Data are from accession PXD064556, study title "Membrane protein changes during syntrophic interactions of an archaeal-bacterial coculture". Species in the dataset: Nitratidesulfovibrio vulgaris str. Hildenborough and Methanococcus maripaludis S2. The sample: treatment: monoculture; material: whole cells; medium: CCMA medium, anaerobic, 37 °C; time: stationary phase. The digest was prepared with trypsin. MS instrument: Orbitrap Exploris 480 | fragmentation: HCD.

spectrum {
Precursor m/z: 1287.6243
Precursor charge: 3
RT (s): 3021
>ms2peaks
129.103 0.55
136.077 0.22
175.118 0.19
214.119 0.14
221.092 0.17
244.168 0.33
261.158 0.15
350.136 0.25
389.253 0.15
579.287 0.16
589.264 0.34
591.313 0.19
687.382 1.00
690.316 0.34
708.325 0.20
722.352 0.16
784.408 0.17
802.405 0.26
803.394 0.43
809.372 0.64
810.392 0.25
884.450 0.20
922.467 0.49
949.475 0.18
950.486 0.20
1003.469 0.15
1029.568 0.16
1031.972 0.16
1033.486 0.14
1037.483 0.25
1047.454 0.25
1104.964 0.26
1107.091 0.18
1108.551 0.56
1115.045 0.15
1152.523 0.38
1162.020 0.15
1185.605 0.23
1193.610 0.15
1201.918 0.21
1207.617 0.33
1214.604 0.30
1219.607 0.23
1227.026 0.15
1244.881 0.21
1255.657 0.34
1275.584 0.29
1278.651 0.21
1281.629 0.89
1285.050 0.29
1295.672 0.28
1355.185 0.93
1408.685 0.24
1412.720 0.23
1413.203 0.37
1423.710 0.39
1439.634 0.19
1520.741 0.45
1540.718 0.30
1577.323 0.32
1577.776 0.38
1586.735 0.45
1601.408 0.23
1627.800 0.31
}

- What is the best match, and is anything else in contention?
  1. YGEGSLTLTDDPEIAAKDADVLYTDVWISMSDKNK: 99%

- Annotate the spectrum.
  129.103 y1-H2O; 136.077 imm(Y); 221.092 b2; 261.158 y2; 350.136 b3; 389.253 y3; 589.264 b6-H2O; 591.313 y5; 690.316 b7-H2O; 708.325 b7; 722.352 y6; 803.394 b8-H2O; 809.372 y7; 922.467 b9; 1031.972 b20(2+); 1037.483 b10; 1108.551 y9; 1152.523 b11; 1185.605 y21(2+); 1207.617 y10; 1219.607 b23(2+); 1281.629 precursor-H2O(3+); 1355.185 y24(2+); 1412.720 y25(2+); 1423.710 y12; 1520.741 y27(2+); 1586.735 y13; 1627.800 y29(2+)